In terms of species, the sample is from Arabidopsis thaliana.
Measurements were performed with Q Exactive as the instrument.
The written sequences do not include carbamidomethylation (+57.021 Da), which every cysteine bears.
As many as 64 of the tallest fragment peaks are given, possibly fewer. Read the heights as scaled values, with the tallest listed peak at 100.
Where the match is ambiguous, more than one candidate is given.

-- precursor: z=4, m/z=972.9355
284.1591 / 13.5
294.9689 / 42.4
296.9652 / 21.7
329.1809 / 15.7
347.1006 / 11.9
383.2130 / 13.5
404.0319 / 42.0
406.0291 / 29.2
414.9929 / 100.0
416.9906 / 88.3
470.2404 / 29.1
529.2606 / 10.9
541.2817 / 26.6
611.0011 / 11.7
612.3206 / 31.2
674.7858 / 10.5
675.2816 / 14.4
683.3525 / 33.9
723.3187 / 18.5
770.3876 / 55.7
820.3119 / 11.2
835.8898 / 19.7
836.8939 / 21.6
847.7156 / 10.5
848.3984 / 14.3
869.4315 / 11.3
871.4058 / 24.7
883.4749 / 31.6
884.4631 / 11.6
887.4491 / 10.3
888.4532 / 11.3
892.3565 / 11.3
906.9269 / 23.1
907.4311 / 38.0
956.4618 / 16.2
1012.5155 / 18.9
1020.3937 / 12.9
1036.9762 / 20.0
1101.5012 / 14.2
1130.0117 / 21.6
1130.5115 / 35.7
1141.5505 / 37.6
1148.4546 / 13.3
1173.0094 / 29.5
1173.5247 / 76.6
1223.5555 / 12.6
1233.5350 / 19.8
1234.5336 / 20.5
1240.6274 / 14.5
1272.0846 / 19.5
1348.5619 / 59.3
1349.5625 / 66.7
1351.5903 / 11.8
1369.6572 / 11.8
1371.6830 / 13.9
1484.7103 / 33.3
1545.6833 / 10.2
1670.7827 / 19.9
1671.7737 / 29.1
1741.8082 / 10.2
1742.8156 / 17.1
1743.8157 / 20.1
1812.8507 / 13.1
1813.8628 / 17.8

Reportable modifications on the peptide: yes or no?
None to report.

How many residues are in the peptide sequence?
36 residues long.

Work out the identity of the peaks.
ion	m/z
y22^2+ isotope	1173.5247
b12 isotope	1349.5625
b12	1348.5619
y8	770.3876
y17^2+ isotope	907.4311
y11	1141.5505
y7	683.3525
y14	1484.7103
y9	883.4749
y6	612.3206
y22^2+	1173.0094
y4	470.2404
y15 isotope	1671.7737
y5	541.2817
y16^2+	871.4058
y17^2+	906.9269
b11 isotope	1234.5336
y16 2nd isotope	1743.8157
y15	1670.7827
b11	1233.5350
y15^2+	835.8898
y10	1012.5155
b13^2+	723.3187
y17 isotope	1813.8628
y16 isotope	1742.8156
y18^2+	956.4618
b3	329.1809
y12	1240.6274
b12^2+ isotope	675.2816
b10-NH3	1101.5012
internal PVS	284.1591
y3	383.2130
y17	1812.8507
internal CAD	347.1006
y13	1369.6572
b8-H2O	869.4315
b8 isotope	888.4532
b5	529.2606
b12^2+	674.7858
y24^3+	847.7156
b8	887.4491
y16	1741.8082

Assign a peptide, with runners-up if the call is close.
SIQEAKETCADDPVSGECVAAWDEVEELSAAASHAR
Est. probability: 99%
Other contenders: none in contention

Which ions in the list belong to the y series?
y3, y4, y5, y6, y7, y8, y9, y10, y11, y12, y13, y14, y15, y16, y17, y18, y22 and y24.

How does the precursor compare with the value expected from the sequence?
m/z calculated: 972.9376. Resulting error: -2.2 ppm.